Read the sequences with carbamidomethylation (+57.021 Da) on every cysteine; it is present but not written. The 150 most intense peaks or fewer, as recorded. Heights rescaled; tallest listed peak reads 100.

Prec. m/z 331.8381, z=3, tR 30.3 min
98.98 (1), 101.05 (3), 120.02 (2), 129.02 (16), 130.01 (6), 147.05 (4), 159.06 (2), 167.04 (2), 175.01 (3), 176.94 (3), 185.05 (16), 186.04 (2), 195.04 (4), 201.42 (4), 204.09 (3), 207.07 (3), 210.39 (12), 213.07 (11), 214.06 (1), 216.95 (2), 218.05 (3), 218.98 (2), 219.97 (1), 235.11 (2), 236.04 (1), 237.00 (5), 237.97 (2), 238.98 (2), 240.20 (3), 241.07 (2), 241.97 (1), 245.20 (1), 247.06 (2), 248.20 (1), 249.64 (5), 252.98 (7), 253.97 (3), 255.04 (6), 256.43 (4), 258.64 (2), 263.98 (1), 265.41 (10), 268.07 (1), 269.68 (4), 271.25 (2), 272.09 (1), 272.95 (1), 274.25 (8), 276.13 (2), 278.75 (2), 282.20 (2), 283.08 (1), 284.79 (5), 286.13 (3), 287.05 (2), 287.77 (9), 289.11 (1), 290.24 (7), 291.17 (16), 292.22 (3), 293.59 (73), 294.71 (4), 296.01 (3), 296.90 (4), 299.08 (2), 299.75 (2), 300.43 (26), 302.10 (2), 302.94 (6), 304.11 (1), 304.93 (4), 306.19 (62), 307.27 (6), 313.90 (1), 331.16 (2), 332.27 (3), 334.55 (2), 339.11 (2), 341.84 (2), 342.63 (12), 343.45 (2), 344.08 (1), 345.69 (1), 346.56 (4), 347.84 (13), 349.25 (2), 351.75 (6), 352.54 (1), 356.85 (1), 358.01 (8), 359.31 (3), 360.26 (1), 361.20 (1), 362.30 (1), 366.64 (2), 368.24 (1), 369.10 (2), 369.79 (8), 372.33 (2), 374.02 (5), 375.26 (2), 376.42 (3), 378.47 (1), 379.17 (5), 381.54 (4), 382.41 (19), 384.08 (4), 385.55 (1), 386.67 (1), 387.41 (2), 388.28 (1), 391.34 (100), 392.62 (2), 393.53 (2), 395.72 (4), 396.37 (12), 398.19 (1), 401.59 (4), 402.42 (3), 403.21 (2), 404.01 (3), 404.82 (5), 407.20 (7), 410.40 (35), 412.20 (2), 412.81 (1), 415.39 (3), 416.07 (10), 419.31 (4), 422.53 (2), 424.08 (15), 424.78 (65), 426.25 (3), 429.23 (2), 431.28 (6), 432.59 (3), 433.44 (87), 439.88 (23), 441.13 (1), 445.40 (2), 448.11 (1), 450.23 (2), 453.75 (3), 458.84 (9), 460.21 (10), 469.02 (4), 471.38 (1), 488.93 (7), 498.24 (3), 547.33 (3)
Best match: DPSFQKSGK
P(correct): 0.99
Modifications: none | Error: -0.2 ppm | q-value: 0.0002 | Observed mass: 992.492 Da
Assigned peaks:
mz,ion
129.02,y1-H2O
185.05,a2
210.39,y4^2
213.07,b2
291.17,y3
293.59,y8^3
347.84,y6^2
382.41,y7-H2O^2
391.34,y7^2
419.31,y4
424.08,b8^2
439.88,y8^2
547.33,y5

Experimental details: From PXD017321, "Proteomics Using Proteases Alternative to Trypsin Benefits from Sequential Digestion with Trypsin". This sample is of Schizosaccharomyces pombe OY26 origin. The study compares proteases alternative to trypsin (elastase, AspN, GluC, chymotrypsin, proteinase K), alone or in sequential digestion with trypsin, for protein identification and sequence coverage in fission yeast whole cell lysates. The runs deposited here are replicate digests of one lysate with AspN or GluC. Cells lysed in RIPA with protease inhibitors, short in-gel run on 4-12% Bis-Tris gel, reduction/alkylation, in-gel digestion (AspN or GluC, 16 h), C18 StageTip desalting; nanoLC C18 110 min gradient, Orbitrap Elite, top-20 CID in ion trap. Experimental condition: strain: oy26; material: whole cell lysate; extract: in-gel digest with AspN. The protein sample was treated with Asp-N for digestion. Data were collected with CID fragmentation on LTQ Orbitrap Elite. MS2 resolution: low (0.5 m/z tolerance).